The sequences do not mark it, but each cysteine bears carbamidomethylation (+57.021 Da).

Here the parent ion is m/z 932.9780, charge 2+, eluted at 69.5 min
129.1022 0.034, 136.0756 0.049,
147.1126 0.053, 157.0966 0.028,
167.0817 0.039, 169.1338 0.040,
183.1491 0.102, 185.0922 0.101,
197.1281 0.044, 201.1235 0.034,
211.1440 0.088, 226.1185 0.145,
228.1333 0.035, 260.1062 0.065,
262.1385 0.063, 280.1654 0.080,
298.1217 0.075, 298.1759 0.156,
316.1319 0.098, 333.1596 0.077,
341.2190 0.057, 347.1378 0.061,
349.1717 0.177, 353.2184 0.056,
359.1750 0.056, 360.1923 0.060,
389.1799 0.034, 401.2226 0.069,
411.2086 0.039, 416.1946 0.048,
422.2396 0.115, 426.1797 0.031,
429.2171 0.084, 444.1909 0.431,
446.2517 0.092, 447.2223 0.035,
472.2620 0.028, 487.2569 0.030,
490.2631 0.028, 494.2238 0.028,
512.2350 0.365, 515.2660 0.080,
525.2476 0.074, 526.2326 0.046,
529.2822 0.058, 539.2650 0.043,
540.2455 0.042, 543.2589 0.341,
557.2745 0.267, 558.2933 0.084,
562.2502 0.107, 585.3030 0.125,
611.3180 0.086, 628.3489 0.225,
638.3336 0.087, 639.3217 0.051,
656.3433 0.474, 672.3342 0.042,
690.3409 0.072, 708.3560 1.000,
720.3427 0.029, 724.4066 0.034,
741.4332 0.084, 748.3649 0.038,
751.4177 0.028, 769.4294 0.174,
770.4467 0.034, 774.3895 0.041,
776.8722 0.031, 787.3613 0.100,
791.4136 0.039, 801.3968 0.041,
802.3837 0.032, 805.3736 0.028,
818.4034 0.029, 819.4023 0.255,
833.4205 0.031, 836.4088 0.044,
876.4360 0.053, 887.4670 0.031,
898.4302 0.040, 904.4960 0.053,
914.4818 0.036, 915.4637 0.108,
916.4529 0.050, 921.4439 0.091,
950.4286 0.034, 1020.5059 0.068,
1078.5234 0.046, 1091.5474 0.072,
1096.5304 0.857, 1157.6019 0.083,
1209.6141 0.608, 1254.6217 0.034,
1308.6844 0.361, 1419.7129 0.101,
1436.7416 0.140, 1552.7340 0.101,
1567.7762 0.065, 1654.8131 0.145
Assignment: LPSMQVLYPQPVYSDK - 0.99
Modified residues: none
Molecular formula: C86H133N19O25S
Calculated mass: 1863.9441 Da
Intensity explained: 81%
Backbone bonds with an ion: 13 of 15
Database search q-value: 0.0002
Protein match: Putative membrane protein (PBR_0437, D8DUF7)
Protein positions: 547-562
Species: Segatella baroniae
Measured neutral mass: 1863.941 Da
Residues whose order the peaks leave open: Y8-P9, P11-V12
Interpreted peaks:
| m/z | ion |
|---|---|
| 147.1126 | y1 |
| 262.1385 | y2 |
| 349.1717 | y3 |
| 512.2350 | y4 |
| 708.3560 | y6 |
| 836.4088 | y7 |
| 1096.5304 | y9 |
| 1209.6141 | y10 |
| 1308.6844 | y11 |
| 1436.7416 | y12 |
| 1567.7762 | y13 |
| 1654.8131 | y14 |
| 876.4360 | y15(2+) |
| 211.1440 | b2 |
| 298.1759 | b3 |
| 429.2171 | b4 |
| 557.2745 | b5 |
| 656.3433 | b6 |
| 769.4294 | b7 |
| 1157.6019 | b10 |
| 129.1022 | y1-H2O |
| 494.2238 | y4-H2O |
| 690.3409 | y6-H2O |
| 818.4034 | y7-H2O |
| 1078.5234 | y9-H2O |
| 1419.7129 | y12-NH3 |
| 280.1654 | b3-H2O |
| 411.2086 | b4-H2O |
| 539.2650 | b5-H2O |
| 540.2455 | b5-NH3 |
| 638.3336 | b6-H2O |
| 639.3217 | b6-NH3 |
| 751.4177 | b7-H2O |
| 914.4818 | b8-H2O |
| 915.4637 | b8-NH3 |
| 183.1491 | a2 |
| 401.2226 | a4 |
| 529.2822 | a5 |
| 628.3489 | a6 |
| 741.4332 | a7 |
| 157.0966 | int PS-CO |
| 167.0817 | int PS-H2O |
| 169.1338 | int PV-CO |
| 185.0922 | int PS |
| 197.1281 | int PV |
| 226.1185 | int PQ |
| 228.1333 | int QV |
| 260.1062 | int MQ |
| 298.1217 | int PSM-H2O |
| 316.1319 | int PSM |
| 341.2190 | int QVL |
| 347.1378 | int SMQ |
| 359.1750 | int MQV |
| 360.1923 | int PVY |
| 389.1799 | int YPQ |
| 422.2396 | int PQPV |
| 444.1909 | int PSMQ |
| 447.2223 | int PVYS |
| 472.2620 | int MQVL |
| 543.2589 | int PSMQV |
| 562.2502 | int PVYSD |
| 585.3030 | int PQPVY |
| 672.3342 | int PQPVYS |
| 136.0756 | Y immonium |
Likely co-fragmented peptide: SLLPSNYAVTFDTPQGR [z=2] - b2 201.1235, y8 921.4439, y9 1020.5059, y10 1091.5474, y14 1552.7340

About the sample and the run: The sample is from Segatella baroniae B14. Experimental condition: strain: B14; material: cells; medium: M2-B. The sample was digested using trypsin. Tandem mass spectra were obtained on Q Exactive HF by means of HCD fragmentation.